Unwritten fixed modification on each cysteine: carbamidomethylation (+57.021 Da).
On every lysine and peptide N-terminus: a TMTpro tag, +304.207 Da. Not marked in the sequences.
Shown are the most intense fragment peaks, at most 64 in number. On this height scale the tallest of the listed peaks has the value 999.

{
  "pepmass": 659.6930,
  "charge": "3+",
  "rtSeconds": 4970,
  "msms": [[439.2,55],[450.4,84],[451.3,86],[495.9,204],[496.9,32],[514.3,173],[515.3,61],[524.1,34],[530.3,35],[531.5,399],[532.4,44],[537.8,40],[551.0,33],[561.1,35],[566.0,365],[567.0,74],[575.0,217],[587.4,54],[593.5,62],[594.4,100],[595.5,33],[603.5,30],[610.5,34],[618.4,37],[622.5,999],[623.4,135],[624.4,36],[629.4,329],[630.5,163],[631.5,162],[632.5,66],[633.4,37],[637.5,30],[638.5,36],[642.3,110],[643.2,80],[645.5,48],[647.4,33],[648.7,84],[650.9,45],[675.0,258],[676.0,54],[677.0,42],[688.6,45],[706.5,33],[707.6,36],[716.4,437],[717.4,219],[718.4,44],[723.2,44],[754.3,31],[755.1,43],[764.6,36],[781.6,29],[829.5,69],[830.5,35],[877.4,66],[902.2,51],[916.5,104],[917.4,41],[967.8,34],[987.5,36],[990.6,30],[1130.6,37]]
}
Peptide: VDVVCLASLSDPELR
Match probability: 99%
Modifications: only the fixed ones
Elemental formula: C79[13C]7H146N20[15N]2O28S
Monoisotopic mass: 1976.0573 Da
Matched intensity: 62%
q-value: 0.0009
Organism: Homo sapiens
Observed mass: 1976.057 Da
Residues whose order the peaks leave open: V1-V3, V4-C5, P12-R15
Peak identities:
- b6++, 495.9
- y4, 514.3
- y4 13C, 515.3
- b7++, 531.5
- b8-H2O++, 566.0
- b8++, 575.0
- b3, 618.4
- b9-H2O++, 622.5
- y5, 629.4
- y5 13C, 630.5
- b10++, 675.0
- y6, 716.4
- y7, 829.5
- y7 13C, 830.5
- b5, 877.4
- y8, 916.5
- y8 13C, 917.4
- y9, 987.5
- b6, 990.6
- b8-H2O, 1130.6

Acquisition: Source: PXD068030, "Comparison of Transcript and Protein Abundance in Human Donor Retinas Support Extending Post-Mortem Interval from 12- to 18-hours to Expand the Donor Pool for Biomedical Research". Sample species: Homo sapiens. Conditions of this sample: material: retina (macular punch inferior to fovea); mixed in multiplex: post-mortem interval 12 h and 18 h, 7 donors; fraction: high pH fraction 26% acetonitrile. Enzyme: trypsin. Acquired on Orbitrap Eclipse with CID. Fragment masses are of low resolution, good to about 0.5 m/z.